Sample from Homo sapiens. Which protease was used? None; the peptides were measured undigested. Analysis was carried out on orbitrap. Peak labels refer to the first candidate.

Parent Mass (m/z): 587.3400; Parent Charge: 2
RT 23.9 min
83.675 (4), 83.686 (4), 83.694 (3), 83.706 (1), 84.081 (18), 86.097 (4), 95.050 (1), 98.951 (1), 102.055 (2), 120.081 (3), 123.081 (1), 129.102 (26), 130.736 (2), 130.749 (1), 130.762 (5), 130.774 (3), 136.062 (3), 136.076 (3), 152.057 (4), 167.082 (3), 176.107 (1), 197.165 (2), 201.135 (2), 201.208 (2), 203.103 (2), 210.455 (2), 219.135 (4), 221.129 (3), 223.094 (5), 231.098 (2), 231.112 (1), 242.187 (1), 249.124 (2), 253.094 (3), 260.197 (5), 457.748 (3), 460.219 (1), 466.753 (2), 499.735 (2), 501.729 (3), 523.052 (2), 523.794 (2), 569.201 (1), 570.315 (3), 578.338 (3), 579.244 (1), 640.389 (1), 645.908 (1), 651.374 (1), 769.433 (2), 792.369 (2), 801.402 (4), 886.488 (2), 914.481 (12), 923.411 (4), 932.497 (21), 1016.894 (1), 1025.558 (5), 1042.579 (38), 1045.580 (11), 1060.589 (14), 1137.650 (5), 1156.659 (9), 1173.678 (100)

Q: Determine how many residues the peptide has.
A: A total of 9 residues.

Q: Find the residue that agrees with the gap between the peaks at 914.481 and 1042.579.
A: The step is 128.098; lysine (K) has residue mass 128.095 and matches it.

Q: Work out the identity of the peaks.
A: y(2) = 260.197 | y(5) = 640.389 | y(6) = 769.433 | y(7) = 932.497 | y(7)^2 = 466.753 | y(8) = 1045.580 | b(2) = 242.187 | b(7) = 914.481 | b(7)^2 = 457.748 | b(8) = 1042.579 | b(8)-NH3 = 1025.558 | a(7) = 886.488 | parent-H2O^2 = 578.338 | parent = 1173.678 | immonium K-NH3 = 84.081 | immonium L/I = 86.097 | immonium E = 102.055 | immonium Y = 136.076

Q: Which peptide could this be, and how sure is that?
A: KLYERSHKL (prob. 0.99)

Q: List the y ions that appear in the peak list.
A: y2, y5, y6, y7 and y8.

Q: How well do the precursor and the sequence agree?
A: The m/z should be 587.3406 in theory, so the error is -1.0 ppm.

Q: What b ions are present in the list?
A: b2, b7 and b8.